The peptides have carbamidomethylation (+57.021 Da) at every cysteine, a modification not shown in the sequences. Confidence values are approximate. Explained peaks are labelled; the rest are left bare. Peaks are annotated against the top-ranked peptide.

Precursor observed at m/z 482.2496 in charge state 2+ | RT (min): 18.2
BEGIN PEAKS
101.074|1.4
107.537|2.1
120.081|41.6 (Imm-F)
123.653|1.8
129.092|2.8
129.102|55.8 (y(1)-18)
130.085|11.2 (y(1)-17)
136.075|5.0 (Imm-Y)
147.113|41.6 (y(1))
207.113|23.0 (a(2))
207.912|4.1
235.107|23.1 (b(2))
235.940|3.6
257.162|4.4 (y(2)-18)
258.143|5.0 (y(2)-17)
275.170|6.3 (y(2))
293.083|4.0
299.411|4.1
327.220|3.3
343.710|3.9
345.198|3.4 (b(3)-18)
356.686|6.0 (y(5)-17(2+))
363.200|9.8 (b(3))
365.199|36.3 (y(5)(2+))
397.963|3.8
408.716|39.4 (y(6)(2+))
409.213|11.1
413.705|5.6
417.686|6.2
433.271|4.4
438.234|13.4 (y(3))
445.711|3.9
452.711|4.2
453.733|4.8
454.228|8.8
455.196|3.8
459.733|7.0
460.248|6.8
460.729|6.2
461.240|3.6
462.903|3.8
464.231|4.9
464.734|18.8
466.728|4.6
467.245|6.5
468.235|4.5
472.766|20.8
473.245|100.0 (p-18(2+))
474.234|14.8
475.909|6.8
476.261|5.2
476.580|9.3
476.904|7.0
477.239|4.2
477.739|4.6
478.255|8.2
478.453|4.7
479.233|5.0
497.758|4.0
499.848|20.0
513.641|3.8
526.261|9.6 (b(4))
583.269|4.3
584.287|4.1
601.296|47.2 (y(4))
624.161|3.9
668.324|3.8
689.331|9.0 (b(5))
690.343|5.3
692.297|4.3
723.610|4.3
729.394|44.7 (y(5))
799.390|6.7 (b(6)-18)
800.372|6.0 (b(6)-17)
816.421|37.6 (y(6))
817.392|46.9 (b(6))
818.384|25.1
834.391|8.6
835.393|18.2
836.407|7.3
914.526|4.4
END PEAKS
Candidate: FSKYYQK (99%)
Modifications: none | Share of listed intensity explained: 63% | Observed mass: 962.485 Da

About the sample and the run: Conditions of this sample: run type: standard. Tandem mass spectra were obtained by HCD. Origin: chemical peptide synthesis.